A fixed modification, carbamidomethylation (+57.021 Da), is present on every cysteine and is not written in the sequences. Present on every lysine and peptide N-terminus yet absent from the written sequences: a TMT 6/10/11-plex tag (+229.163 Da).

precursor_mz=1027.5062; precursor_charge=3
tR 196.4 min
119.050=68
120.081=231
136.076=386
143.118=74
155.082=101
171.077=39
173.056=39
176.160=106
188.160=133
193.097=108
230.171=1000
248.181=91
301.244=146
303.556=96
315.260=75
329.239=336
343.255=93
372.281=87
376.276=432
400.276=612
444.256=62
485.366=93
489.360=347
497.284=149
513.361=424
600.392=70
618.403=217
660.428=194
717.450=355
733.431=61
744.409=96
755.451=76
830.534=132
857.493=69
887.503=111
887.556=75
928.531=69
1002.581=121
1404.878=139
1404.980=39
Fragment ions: 376.276 y1 | 489.360 y2 | 618.403 y3 | 733.431 y4 | 329.239 b1 | 400.276 b2 | 513.361 b3 | 660.428 b4 | 717.450 b5 | 830.534 b6 | 887.556 b7 | 1002.581 b8 | 600.392 y3-H2O | 887.503 y6-CH4SO | 301.244 a1 | 372.281 a2 | 485.366 a3 | 173.056 int(GD) | 120.081 Imm-F | 136.076 Imm-Y | 230.171 intact tag
Top hit: VAIFGLGDQAGYGDNFCDAM(ox)DELK
P(correct): 90%
Chemical formula: C129[13C]8H208N30[15N]2O44S2; Monoisotopic mass: 3079.4673 Da; Error: +9.6 ppm; Intensity explained: 76%; Bond coverage: 12 of 23; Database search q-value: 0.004; From protein: Flavodoxin-like domain-containing protein (EHUX00137_LOCUS385, A0A7S3VWG8); Location: 110-133; Taxon: Emiliania huxleyi; Precursor neutral mass: 3079.497 Da; Stretches of unproven order: Q9-M20

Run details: The sample originates from Emiliania huxleyi. The protease here was trypsin. Mass spectrometer Q Exactive HF, fragmentation HCD.